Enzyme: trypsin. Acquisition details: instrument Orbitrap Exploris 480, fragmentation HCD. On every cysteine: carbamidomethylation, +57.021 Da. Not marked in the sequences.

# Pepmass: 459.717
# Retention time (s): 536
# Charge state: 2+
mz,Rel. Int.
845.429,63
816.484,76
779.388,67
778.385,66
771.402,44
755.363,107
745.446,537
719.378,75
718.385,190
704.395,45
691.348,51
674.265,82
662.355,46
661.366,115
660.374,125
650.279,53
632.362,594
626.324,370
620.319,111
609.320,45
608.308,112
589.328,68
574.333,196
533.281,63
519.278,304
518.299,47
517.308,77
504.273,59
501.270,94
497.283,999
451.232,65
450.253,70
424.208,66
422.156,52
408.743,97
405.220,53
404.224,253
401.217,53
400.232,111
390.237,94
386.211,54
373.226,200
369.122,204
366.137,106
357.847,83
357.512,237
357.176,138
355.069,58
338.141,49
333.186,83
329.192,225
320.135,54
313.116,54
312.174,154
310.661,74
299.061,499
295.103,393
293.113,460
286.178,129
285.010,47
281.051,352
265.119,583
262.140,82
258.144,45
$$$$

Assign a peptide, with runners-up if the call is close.
YEEPAPGR [99%]

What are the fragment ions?
| m/z | ion |
|---|---|
| 265.12 | a2 |
| 293.11 | b2 |
| 329.19 | y3 |
| 400.23 | y4 |
| 422.16 | b3 |
| 497.28 | y5 |
| 608.31 | y6-H2O |
| 626.32 | y6 |
| 755.36 | y7 |
Probable second peptide in the scan: TAIIEKDK [z=2] - y2 262.14, b3 286.18, y3 390.24, y4 519.28, y5 632.36, y6 745.45, y7 816.48